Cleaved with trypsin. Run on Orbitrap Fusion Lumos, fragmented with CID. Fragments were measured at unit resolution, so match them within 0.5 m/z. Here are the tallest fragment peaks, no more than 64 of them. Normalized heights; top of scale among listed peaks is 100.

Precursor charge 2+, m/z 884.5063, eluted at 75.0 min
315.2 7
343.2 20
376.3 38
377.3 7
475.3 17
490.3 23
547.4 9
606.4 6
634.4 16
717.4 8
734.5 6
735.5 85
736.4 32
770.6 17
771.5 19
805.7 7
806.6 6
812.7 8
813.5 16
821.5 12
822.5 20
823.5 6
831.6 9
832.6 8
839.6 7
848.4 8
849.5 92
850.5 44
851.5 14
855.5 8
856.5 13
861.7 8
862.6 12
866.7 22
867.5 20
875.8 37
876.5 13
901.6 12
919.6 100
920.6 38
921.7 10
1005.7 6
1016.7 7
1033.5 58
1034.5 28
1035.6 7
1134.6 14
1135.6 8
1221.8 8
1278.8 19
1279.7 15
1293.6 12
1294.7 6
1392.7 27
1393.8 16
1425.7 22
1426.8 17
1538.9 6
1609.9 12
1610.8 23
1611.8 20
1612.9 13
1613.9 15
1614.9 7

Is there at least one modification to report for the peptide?
Yes. The peptide carries the following: a TMT 6/10/11-plex tag on the N-terminus and a TMT 6/10/11-plex tag on K12.

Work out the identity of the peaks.
315.2 a1, 343.2 b1, 376.3 y1, 377.3 y1 isotope, 475.3 y2, 490.3 b2, 547.4 b3, 606.4 a4, 634.4 b4, 717.4 b5-H2O, 735.5 y4 or b5, 821.5 a6, 822.5 y5, 823.5 y5 isotope, 849.5 b6, 850.5 b6 isotope, 875.8 precursor-H2O++, 901.6 y6-H2O, 919.6 y6, 920.6 y6 isotope, 1005.7 a8, 1033.5 y7 or b8, 1134.6 y8, 1135.6 y8 isotope, 1221.8 y9, 1278.8 y10, 1279.7 y10 isotope, 1293.6 b10, 1294.7 b10 isotope, 1392.7 b11, 1393.8 b11 isotope, 1425.7 y11, 1426.8 y11 isotope

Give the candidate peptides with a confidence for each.
(+229.16)-LFGSTNPSPYVK(+229.16)
Est. probability: 99%
Not ruled out: none found